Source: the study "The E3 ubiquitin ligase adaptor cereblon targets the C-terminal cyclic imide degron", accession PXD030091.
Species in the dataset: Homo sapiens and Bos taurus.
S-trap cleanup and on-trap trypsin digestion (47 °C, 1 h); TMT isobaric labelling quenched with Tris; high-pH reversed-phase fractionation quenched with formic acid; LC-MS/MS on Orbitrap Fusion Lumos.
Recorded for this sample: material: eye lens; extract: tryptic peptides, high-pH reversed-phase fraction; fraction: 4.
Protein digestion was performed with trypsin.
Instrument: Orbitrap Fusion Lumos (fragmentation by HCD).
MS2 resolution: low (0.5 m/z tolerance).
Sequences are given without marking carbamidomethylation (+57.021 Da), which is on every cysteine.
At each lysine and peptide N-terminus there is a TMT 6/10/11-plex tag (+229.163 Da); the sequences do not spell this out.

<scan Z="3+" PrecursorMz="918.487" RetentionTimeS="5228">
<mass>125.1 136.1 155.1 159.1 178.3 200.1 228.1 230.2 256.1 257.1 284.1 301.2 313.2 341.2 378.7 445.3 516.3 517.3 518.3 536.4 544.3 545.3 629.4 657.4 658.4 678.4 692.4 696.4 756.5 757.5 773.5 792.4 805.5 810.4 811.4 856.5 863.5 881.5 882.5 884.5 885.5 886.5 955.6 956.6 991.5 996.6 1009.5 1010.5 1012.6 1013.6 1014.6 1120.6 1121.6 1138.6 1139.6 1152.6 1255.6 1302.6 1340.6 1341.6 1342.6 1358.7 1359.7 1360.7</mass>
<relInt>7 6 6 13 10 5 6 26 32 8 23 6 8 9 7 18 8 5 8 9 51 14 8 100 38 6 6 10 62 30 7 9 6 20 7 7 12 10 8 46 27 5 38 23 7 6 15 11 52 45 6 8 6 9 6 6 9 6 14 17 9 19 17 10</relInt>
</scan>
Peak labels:
mz,ion
629.4,y(3)
996.6,y(6)
301.2,b(1)
544.3,b(4)
856.5,b(8)
696.4,b(12)^2
516.3,a(4)
136.1,imm Y
545.3,b(4) 13C
Candidates, best first: {"AGADGGTPTDRYNSYNRPRPK selected as M+2": "98%"}
Modified residues: only the fixed ones
Formula: C112[13C]8H189N35[15N]2O37
Monoisotopic mass: 2750.4254 Da
Matched intensity: 11%
Bond coverage: 6 of 20
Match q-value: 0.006
Source protein: Zinc finger CCCH domain-containing protein 4 (ZC3H4, Q9UPT8)
Neutral mass: 2752.439 Da (M+2 peak)
Stretches of unproven order: G2-D4, G5-P8, T9-Y12, N13-Y15, N16-P18, R19-K21